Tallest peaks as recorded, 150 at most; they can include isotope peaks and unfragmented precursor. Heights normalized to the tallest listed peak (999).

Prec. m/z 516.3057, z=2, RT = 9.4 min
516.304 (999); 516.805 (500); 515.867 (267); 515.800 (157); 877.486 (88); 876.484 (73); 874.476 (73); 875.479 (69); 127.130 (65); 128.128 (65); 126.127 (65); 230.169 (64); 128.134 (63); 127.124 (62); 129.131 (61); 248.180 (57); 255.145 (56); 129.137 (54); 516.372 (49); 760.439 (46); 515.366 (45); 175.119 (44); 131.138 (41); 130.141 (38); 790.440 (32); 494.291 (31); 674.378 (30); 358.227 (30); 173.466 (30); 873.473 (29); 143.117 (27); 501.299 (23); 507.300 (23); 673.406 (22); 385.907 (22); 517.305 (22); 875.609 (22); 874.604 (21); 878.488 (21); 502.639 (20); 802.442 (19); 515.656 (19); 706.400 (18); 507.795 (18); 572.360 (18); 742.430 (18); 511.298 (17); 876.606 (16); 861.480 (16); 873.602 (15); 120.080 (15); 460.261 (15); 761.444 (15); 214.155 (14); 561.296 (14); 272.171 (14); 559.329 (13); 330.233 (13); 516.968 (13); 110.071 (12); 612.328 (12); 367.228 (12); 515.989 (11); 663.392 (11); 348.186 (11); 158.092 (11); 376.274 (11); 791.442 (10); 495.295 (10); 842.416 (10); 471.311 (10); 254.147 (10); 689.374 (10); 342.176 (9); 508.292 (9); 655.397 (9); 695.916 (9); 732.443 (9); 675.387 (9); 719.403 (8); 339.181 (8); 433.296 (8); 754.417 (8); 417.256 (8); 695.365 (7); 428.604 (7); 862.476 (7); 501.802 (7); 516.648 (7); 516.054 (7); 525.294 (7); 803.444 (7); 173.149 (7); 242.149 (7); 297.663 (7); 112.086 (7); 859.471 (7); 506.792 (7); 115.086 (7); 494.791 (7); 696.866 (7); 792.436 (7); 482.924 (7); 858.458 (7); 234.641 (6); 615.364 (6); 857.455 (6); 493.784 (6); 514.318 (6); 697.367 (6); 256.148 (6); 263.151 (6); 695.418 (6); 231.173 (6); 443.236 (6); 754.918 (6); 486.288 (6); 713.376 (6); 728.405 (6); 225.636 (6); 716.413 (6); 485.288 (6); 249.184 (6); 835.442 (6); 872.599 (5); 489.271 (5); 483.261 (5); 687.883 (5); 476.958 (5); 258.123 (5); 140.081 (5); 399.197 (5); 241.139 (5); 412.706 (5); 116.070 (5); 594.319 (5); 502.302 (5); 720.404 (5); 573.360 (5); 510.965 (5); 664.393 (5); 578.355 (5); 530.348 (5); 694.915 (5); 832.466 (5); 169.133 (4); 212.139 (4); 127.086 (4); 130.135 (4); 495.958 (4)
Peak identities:
112.086 → R-NH3 immonium
126.127 → reporter ion
127.124 → reporter ion
127.130 → reporter ion
128.128 → reporter ion
128.134 → reporter ion
129.131 → reporter ion
129.137 → reporter ion
130.135 → reporter ion
130.141 → reporter ion
131.138 → reporter ion
158.092 → y1-NH3
175.119 → y1
230.169 → intact tag
231.173 → intact tag M+1
255.145 → y2-NH3
256.148 → y2-NH3 M+1
272.171 → y2
330.233 → a1
342.176 → y3-NH3
358.227 → b1
471.311 → b2
507.300 → prec-H2O²⁺
507.795 → prec-NH3²⁺
508.292 → prec-NH3²⁺ M+1
516.304 → prec²⁺
516.805 → prec²⁺ M+1
517.305 → prec²⁺ M+2
561.296 → y5
572.360 → b3
573.360 → b3 M+1
655.397 → b4-H2O
673.406 → b4
674.378 → y6
675.387 → y6 M+1
732.443 → a5
742.430 → b5-H2O
760.439 → b5
761.444 → b5 M+1
Matches:
* [TMT6plex]-QLTTSPR	confident
Modified residues: a TMT 6/10/11-plex tag on the N-terminus
Chemical formula: C41[13C]4H79N12[15N]O14
Theoretical neutral mass: 1030.5974 Da
Precursor error: -0.5 ppm
Explained intensity: 58%
From protein: Hypercellular protein hypA-like protein (CTHT_0028180, G0S7H7)
Protein positions: 496-502

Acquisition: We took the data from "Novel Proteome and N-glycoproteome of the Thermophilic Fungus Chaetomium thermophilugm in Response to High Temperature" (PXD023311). Species of origin: Thermochaetoides thermophila. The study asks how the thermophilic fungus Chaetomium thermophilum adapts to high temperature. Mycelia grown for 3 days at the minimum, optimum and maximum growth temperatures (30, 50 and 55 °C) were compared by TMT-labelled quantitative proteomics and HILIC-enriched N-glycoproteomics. Sample conditions: strain: CGMCC 3.17990; material: mycelium; medium: CCM medium; time: 3 days growth; temperature: 30, 50 and 55 °C mixed in one TMT set; fraction: 16. The protease used was trypsin. MS2 spectra: HCD, acquired on Q Exactive Plus.